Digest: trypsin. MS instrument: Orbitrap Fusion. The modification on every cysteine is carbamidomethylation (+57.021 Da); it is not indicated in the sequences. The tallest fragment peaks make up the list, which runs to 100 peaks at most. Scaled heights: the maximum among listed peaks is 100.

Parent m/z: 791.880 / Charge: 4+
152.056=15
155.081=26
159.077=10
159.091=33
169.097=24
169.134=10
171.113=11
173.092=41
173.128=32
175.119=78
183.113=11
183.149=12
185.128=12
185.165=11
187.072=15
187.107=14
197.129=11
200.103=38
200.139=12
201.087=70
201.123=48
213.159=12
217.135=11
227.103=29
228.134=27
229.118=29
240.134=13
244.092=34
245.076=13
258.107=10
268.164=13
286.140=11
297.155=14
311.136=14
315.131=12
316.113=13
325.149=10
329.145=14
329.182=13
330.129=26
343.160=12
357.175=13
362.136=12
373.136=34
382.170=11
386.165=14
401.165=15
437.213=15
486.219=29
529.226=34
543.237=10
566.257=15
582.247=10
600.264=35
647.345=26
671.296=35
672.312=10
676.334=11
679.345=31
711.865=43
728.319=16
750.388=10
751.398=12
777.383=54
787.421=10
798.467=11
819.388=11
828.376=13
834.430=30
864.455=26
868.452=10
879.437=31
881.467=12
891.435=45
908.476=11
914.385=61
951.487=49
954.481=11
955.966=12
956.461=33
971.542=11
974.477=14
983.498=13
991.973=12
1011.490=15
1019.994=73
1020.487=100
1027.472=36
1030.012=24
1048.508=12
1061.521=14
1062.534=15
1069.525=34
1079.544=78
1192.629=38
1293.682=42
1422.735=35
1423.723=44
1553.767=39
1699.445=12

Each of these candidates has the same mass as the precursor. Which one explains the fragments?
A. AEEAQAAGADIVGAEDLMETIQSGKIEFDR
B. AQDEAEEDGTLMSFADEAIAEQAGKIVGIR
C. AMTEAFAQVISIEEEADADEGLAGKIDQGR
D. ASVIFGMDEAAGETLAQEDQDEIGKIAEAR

Option A: AEEAQAAGADIVGAEDLMETIQSGKIEFDR.

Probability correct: 0.99
Peak labels:
y1 +R: 175.119
y3 +FD: 437.213
y4 +E: 566.257
y5 +I: 679.345
y7 +GK: 864.455
y8 +S: 951.487
y9 +Q: 1079.544
y10 +I: 1192.629
y11 +T: 1293.682
y11^2: 647.345
y12 +E: 1422.735
y12^2: 711.865
y13 +M: 1553.767
y13^2: 777.383
y15^2 +DL: 891.435
y16^2 +E: 955.966
y18^2 +GA: 1019.994
y19^2 +V: 1069.525
y25^3: 879.437
b2 +AE: 201.087
b3 +E: 330.129
b4 +A: 401.165
b5 +Q: 529.226
b6 +A: 600.264
b7 +A: 671.296
b8 +G: 728.319
b10 +AD: 914.385
b11 +I: 1027.472
y9-H2O: 1061.521
y9-NH3: 1062.534
y18-NH3^2: 1011.490
b6-H2O: 582.247
a2: 173.092
int(AD-CO): 159.077
int(IV-CO): 185.165
int(AD): 187.072
int(AQ): 200.103
int(DI-CO): 201.123
int(IV): 213.159
int(VGA): 228.134
int(DI): 229.118
int(GAD): 244.092
int(ED): 245.076
int(GAE): 258.107
int(EAQ-H2O): 311.136
int(AGAD): 315.131
int(AED): 316.113
int(EAQ): 329.145
int(IQS): 329.182
int(GADI): 357.175
int(MET): 362.136
int(GAED): 373.136
y18^2 isotope: 1020.487